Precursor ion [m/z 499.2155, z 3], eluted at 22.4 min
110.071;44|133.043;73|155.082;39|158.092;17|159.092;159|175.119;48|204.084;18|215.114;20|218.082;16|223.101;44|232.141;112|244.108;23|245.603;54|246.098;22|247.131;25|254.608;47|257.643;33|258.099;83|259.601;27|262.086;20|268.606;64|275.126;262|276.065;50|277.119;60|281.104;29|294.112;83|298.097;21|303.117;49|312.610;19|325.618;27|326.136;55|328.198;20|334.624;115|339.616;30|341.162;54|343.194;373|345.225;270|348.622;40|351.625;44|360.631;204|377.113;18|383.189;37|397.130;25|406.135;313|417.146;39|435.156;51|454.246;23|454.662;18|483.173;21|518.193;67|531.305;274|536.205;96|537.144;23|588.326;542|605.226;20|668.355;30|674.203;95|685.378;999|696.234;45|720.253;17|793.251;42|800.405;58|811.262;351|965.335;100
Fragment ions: y1 +R at 175.119, y2 +G at 232.141, y3 +L at 345.225, y4 +W at 531.305, y5 +G at 588.326, y6 +P at 685.378, y6^2 at 343.194, y7 +D at 800.405, b2 +HH at 275.126, b3 +C(+57.02) at 435.156, b3^2 at 218.082, b4 +T at 536.205, b4^2 at 268.606, b5 +C(+57.02) at 696.234, b5^2 at 348.622, b6 +D at 811.262, b6^2 at 406.135, b7^2 +P at 454.662, b8 +G at 965.335, b8^2 at 483.173, y1-17 at 158.092, y2-17 at 215.114, y3-17 at 328.198, y4-17^2 at 257.643, y6-17 at 668.355, b3-18 at 417.146, b4-18 at 518.193, b4-18^2 at 259.601, b5-18^2 at 339.616, b6-18 at 793.251, b6-18^2 at 397.130, a2 at 247.131, internal-PG at 155.082, internal-GW at 244.108, internal-C(+57.02)T at 262.086, internal-C(+57.02)D at 276.065, internal-HC(+57.02) at 298.097, internal-PGW at 341.162, internal-TC(+57.02)D at 377.113, internal-PGWL at 454.246, internal-C(+57.02)TC(+57.02)D at 537.144, H immonium at 110.071, C(cam) immonium at 133.043, W immonium at 159.092
Hits:
1. HHC(+57.02)TC(+57.02)DPGWLGR | firm, 99%
Calculated mass: 1494.6245 Da
Precursor error: +0.1 ppm
Bond coverage: 10 of 11
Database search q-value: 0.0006
Order not fixed by the main ion series: none

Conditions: The analysed material came from Lepeophtheirus salmonis. The study characterises major vault protein paralogues in the salmon louse and their expression across tissues. A single gel band at about 100 kDa from cement of adult female lice was analysed by proteomics to identify the protein. Sample conditions: material: cement (egg string material); time: adult female; extract: SDS-PAGE gel band at 100 kDa. Proteins were digested with trypsin. Fragment spectra were generated by HCD and measured on Orbitrap Eclipse.